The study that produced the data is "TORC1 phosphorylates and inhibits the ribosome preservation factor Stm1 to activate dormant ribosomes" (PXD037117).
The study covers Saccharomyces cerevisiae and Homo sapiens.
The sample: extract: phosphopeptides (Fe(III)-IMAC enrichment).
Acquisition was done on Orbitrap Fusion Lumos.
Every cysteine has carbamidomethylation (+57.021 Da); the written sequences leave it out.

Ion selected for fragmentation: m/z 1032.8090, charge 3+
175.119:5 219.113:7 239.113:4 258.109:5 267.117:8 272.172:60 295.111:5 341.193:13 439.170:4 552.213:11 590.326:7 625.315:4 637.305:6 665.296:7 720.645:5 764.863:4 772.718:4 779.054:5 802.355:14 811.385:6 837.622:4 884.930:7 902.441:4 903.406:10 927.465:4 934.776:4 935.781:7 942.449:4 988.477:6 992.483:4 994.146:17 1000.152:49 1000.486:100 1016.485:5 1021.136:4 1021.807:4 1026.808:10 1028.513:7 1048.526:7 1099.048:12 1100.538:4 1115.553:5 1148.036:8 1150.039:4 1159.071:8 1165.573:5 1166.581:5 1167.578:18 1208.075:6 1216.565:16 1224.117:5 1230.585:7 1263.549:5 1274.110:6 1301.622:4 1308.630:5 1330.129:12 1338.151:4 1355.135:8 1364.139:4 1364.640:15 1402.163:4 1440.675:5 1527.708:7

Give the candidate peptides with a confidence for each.
* YMEGAIHTLVDAAVSSSTHTENNTKS[Phospho]PR | 99%

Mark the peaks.
y1: 175.119
HT internal: 239.113
EGA internal: 258.109
a2: 267.117
y2: 272.172
b2: 295.111
y3-H3PO4: 341.193
y3: 439.170
b5: 552.213
a6: 637.305
b6: 665.296
b7: 802.355
y17-H3PO4²⁺: 884.930
b8: 903.406
y8-H3PO4: 927.465
y26³⁺: 934.776
y18-H3PO4²⁺: 942.449
precursor-H3PO4³⁺: 1000.152
precursor-H3PO4³⁺ iso1: 1000.486
b9: 1016.485
precursor-H2O³⁺: 1026.808
y9-H3PO4: 1028.513
y20-H3PO4²⁺: 1048.526
y21-H3PO4²⁺: 1099.048
b10: 1115.553
y21²⁺: 1148.036
y10-H3PO4: 1165.573
y10-H3PO4 iso1: 1166.581
y22-H3PO4²⁺: 1167.578
y22²⁺: 1216.565
y23-H3PO4²⁺: 1224.117
b11: 1230.585
y10: 1263.549
b12: 1301.622
y24²⁺: 1308.630
b26-H3PO4²⁺: 1364.139
y13-H3PO4: 1440.675
y14-H3PO4: 1527.708